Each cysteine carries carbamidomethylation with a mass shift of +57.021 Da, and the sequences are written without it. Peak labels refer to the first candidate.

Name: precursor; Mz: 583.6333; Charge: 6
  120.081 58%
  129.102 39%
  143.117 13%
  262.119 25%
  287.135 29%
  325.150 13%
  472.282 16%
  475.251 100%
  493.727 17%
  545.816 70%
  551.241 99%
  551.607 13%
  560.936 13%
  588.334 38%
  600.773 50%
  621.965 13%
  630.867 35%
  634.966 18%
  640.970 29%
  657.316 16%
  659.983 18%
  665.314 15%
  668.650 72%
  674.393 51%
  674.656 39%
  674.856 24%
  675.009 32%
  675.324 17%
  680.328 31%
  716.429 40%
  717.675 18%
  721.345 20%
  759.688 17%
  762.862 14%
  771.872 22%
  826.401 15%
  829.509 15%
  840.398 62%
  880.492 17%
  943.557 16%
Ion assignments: 120.081 [immonium F]; 129.102 [y1-H2O]; 262.119 [FN internal]; 287.135 [GTQ internal]; 472.282 [y9(2+)]; 475.251 [y5]; 493.727 [b8(2+)]; 545.816 [y10(2+)]; 551.241 [b9(2+)]; 588.334 [y6]; 600.773 [b10(2+)]; 621.965 [b16(3+)]; 630.867 [y12(2+)]; 640.970 [b17(3+)]; 657.316 [b11(2+)]; 674.656 [b18(3+)]; 716.429 [y7]; 721.345 [b12(2+)]; 762.862 [b13-H2O(2+)]; 771.872 [b13(2+)]; 829.509 [y8]; 840.398 [b14(2+)]; 943.557 [y9]
Best match: SRPVRDCDDVLQTHPSGTQSGIFNIKLPGSSK
Posterior probability: 99%
Next best: none close
Modifications: only the fixed ones | Mass error: +0.9 ppm | Matched intensity: 68% | Bond coverage: 17 of 31 | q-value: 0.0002 | From protein: Fibrinogen alpha chain (FGA, P02671) | Protein positions: 626-657 | Protein's organism: Homo sapiens | Residues the ladder does not order: S1-D8, P15-S16, Q19-S20, G21-I22, P28-K32

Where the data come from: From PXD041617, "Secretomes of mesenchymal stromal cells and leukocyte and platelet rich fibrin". Sample source (organism): Homo sapiens. The sample: material: L-PRF conditioned medium; extract: conditioned medium, 3 kDa ultrafiltration. Enzyme: trypsin. The measurements used LTQ Orbitrap Elite as the mass spectrometer and HCD for fragmentation.